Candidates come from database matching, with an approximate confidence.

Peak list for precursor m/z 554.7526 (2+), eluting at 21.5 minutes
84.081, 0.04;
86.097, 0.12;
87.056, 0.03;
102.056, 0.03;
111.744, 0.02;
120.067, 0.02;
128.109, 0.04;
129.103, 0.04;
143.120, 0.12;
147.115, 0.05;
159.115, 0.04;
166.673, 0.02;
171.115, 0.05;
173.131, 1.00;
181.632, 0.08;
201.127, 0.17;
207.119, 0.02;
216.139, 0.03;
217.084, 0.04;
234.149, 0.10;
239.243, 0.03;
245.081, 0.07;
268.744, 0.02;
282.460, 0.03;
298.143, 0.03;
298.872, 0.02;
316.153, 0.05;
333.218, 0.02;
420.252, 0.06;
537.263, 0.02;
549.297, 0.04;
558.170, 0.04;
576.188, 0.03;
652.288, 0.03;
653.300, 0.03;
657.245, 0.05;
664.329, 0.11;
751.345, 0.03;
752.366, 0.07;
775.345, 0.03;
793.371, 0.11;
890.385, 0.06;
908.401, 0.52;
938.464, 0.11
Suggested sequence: SLDEDESVSK
Assignment confidence: high
Modifications: none
Calculated mass: 1107.4932 Da
Error: -2.3 ppm
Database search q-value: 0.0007
Precursor neutral mass: 1107.491 Da
Peptide ends: one end was not made by the enzyme
Order taken from the database: S1-L2
Marked peaks: 173.131 (a2), 908.401 (y8), 201.127 (b2), 86.097 (imm(L/I)), 793.371 (y7), 664.329 (y6), 234.149 (y2), 245.081 (internal DE), 890.385 (y8-H2O), 420.252 (y4), 316.153 (b3), 147.115 (y1), 549.297 (y5), 217.084 (internal ES), 84.081 (imm(K-NH3)), 129.103 (y1-H2O), 102.056 (imm(E)), 298.143 (b3-H2O), 216.139 (y2-H2O), 333.218 (y3)

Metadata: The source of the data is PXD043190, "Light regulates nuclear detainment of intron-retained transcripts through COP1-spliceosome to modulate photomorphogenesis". Sample from Arabidopsis thaliana. The sample: genotype: DCS1 overexpression (YFP tag); treatment: immunoprecipitation bait DCS1 (YFP tag). Enzyme: trypsin. MS/MS on Orbitrap Fusion, fragmentation by HCD.